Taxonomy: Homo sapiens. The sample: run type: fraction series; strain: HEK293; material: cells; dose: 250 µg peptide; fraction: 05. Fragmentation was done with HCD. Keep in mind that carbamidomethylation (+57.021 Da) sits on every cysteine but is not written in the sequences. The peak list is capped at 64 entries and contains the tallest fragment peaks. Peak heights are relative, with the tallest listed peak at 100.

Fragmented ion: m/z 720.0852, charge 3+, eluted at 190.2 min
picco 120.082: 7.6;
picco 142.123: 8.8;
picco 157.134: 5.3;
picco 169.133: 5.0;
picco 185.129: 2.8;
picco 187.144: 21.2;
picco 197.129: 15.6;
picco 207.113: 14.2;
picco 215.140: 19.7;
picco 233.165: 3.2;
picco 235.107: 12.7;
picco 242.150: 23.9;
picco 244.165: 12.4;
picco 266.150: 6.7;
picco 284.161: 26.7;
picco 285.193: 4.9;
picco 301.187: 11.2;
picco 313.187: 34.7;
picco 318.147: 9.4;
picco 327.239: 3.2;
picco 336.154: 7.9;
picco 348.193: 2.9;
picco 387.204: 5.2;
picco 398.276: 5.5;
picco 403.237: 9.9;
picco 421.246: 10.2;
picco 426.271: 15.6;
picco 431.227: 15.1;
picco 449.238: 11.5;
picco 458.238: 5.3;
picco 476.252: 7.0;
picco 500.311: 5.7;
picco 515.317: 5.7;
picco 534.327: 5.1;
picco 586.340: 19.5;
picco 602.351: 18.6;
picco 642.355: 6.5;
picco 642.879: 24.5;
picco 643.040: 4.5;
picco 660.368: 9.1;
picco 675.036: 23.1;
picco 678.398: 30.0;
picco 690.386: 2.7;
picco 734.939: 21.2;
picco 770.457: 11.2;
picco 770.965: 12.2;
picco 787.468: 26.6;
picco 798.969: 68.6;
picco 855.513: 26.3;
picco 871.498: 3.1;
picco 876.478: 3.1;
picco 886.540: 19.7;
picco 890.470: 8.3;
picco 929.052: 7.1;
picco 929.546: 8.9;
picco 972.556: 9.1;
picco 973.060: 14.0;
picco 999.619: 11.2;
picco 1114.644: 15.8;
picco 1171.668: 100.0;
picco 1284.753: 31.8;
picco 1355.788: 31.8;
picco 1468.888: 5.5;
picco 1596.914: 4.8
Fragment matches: Imm-F at 120.082; int. AI-CO at 157.134; int. AI at 185.129; a2 at 187.144; b2-H2O at 197.129; int. SF-CO at 207.113; b2 at 215.140; int. SF at 235.107; int. IGA at 242.150; b3-H2O at 284.161; y3 at 301.187; int. GAIA at 313.187; int. TSF-H2O at 318.147; int. TSF at 336.154; int. SFI at 348.193; a4 at 421.246; b4-H2O at 431.227; b4 at 449.238; y10 2+ at 500.311; y12 2+ at 586.340; y7-NH3 at 642.355; y13 2+ at 642.879; y14 2+ at 678.398; b7 at 690.386; y15 2+ at 734.939; y16 2+ at 770.457; y16 2+ isotope at 770.965; y8 at 787.468; y17 2+ at 798.969; y18 2+ at 855.513; y9 at 886.540; y19 2+ at 929.052; b19 2+ at 929.546; y20 2+ at 972.556; y20 2+ isotope at 973.060; y10 at 999.619; y11 at 1114.644; y12 at 1171.668; y13 at 1284.753; y14 at 1355.788; y15 at 1468.888; y17 at 1596.914
Top hit: LTSFIGAIAIGDLVKSTLGPKG [0.99]
Chemical formula: C99H168N24O29
Calculated monoisotopic mass: 2157.2409 Da
Explained intensity: 82%
Protein's organism: Homo sapiens
Observed mass: 2157.234 Da